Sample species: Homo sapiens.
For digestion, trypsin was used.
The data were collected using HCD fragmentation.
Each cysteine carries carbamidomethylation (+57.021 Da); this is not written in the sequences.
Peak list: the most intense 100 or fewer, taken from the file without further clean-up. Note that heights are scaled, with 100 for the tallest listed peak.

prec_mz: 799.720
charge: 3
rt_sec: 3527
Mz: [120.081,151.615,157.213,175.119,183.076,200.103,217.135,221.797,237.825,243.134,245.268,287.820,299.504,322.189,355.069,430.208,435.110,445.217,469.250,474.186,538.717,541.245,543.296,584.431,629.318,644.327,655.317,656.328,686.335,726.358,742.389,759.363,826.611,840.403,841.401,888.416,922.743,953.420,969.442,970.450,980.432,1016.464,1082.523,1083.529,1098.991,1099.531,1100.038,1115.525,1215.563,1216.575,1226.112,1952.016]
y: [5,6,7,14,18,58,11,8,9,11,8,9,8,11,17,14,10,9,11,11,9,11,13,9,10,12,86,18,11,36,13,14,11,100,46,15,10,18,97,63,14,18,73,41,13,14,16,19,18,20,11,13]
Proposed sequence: AQPFGQLTDEQVIENAGEFFR at M+1
How sure: 75%
Not ruled out: AQPFGQLTDEQ[Deamidated]VIENAGEFFR [15%]
The 1 Da shift has two readings: isotope or deamidation.
From protein: Epithelial discoidin domain-containing receptor 1 (DDR1, Q08345)
Measured neutral mass: 2396.138 Da (M+1 peak)
Marked peaks, taking the likeliest candidate:
120.081	immonium F
175.119	y1
183.076	b2-NH3
200.103	b2
243.134	IE internal
322.189	y2
430.208	QPFG internal
474.186	TDEQ internal
543.296	PFGQL internal
655.317	y5
726.358	y6
742.389	b7
840.403	y7
841.401	y7 iso1
969.442	y8
970.450	y8 iso1
1082.523	y9
1083.529	y9 iso1
1215.563	b11
1216.575	b11 iso1